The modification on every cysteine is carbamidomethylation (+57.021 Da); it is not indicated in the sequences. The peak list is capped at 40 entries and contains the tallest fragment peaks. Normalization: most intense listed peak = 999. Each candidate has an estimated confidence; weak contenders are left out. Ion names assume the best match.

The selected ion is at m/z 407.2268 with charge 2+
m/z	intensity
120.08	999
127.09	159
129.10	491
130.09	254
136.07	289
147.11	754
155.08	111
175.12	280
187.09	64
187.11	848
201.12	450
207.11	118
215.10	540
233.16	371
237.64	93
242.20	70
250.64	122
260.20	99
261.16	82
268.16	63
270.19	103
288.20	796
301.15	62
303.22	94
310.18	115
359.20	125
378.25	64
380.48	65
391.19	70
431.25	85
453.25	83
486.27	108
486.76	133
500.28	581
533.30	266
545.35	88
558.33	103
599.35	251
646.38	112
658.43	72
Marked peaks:
175.12 y1 +R
288.20 y2 +I
500.28 y4 +PD
250.64 y4^2
599.35 y5 +V
215.10 b2 +DV
270.19 y2-H2O
187.11 a2
What it could be:
1. DVVPDIR 85%
Mods: none
Molecular formula: C35H60N10O12
Precursor error: -0.2 ppm
Protein match: Cohesin subunit scc-3 (scc-3, Q19555)
Residues: 326-332
Measured neutral mass: 812.439 Da

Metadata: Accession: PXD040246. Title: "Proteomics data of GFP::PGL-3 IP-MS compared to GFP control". Species of origin: Caenorhabditis elegans. Conditions of this sample: material: embryos; treatment: heat stress (26 °C); extract: GFP-Trap immunoprecipitation. The peptides come from proteins digested with trypsin. Instrument: Orbitrap Exploris 480, HCD.